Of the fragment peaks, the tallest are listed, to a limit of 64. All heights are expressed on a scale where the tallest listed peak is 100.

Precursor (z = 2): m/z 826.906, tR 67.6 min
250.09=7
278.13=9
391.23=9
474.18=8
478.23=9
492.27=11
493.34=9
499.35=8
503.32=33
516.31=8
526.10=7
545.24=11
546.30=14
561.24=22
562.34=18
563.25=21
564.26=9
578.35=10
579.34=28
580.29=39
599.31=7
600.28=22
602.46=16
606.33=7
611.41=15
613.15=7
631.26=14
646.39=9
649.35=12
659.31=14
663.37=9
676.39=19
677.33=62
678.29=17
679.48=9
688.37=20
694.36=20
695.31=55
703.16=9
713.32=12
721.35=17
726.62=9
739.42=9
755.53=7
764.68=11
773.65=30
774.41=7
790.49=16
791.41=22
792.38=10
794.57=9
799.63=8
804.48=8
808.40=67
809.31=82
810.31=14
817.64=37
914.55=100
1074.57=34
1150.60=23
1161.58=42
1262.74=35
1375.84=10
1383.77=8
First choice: (+57.02)-GYLTSC(+57.02)PTNVGTGLR 0.60
Fragment ions: 250.09 = a2 | 278.13 = b2 | 391.23 = b3 | 474.18 = b4-H2O | 492.27 = b4 | 503.32 = y5 | 561.24 = b5-H2O | 579.34 = b5 | 602.46 = y6 | 688.37 = y13++ | 721.35 = b6-H2O | 739.42 = b6 | 799.63 = y8-H2O | 817.64 = y8 | 914.55 = y9 | 1074.57 = y10 | 1150.60 = b10 | 1161.58 = y11 | 1262.74 = y12 | 1375.84 = y13

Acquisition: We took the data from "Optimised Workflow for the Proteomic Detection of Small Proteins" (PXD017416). The analysed material came from Bacillus subtilis subsp. subtilis str. 168. Conditions of this sample: strain: 168 trp+; material: cells; extract: trypsin digest; method: LTQ Orbitrap Elite, CID. Proteins were digested with trypsin. The technique used to fragment the peptides was CID. Fragment m/z values are accurate only to about 0.5.